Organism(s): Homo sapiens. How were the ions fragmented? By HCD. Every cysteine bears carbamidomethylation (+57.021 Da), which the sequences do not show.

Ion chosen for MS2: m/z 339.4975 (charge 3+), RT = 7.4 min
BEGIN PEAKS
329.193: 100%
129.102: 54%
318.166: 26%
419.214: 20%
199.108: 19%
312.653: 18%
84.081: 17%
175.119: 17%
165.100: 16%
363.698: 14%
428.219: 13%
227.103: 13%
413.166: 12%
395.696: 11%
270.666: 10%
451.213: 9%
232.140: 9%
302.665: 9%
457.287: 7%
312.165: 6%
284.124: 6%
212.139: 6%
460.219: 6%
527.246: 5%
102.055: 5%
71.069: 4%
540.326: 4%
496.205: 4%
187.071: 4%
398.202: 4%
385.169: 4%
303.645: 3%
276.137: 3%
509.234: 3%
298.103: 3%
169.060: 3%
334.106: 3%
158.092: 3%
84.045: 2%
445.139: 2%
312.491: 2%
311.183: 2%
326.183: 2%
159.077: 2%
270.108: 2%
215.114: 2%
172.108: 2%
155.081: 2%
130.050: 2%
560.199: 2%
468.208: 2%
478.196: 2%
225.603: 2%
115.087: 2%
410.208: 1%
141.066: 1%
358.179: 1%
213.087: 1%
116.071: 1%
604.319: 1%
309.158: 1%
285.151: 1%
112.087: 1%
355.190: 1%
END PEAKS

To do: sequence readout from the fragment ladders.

A precursor at m/z 339.4975 with charge 3+ means a neutral mass of 1015.471 Da.

Reading from the C-terminal end, the y series starts at water plus a proton (19.018):
y1 175.119: +156.101 = R
y2 232.140: +57.021 = G
y3 329.193: +97.053 = P
y4 457.287: +128.094 = K
y5 604.319: +147.032 = M(+15.99)
Step from the last y ion to MH+: 412.16 = unidentified residues

We read the b series from the N-terminus, starting from a proton (1.007):
b2 227.103: +226.096 = tentatively E + P, order unknown
b3 284.124: +57.021 = G
b4 413.166: +129.042 = E
b5 560.199: +147.033 = M(+15.99)

Sequence with mass gaps: (226.096 Da)GEM(+15.99)KPGR.

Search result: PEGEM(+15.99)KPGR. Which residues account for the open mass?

- PE: calculated 226.095, observed 226.096
Calculated mass 1015.476 Da; observed 1015.471 Da.

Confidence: very likely
Fragment ions: y1 = 175.119, y2 = 232.140, y3 = 329.193, y3^2 = 165.100, y4 = 457.287, y5 = 604.319, y5^2 = 302.665, y7^2 = 395.696, y8^2 = 460.219, b2 = 227.103, b3 = 284.124, b4 = 413.166, b5 = 560.199, y1-NH3 = 158.092, y2-NH3 = 215.114, y3-H2O = 311.183, y3-NH3 = 312.165, y5-CH4SO = 540.326, y5-CH4SO^2 = 270.666, y6-H2O^2 = 358.179, y7-CH4SO^2 = 363.698, y8-CH4SO^2 = 428.219, y8-H2O^2 = 451.213, b5-CH4SO = 496.205, a2 = 199.108, a4 = 385.169, prec-CH4SO^3 = 318.166, int. PG = 155.081, int. EG-CO = 159.077, int. EG-H2O = 169.060, int. EG = 187.071, int. M(+15.99)K = 276.137, int. GEM(+15.99) = 334.106, imm E-H2O = 84.045, imm K-NH3 = 84.081, imm E = 102.055, imm R-NH3 = 112.087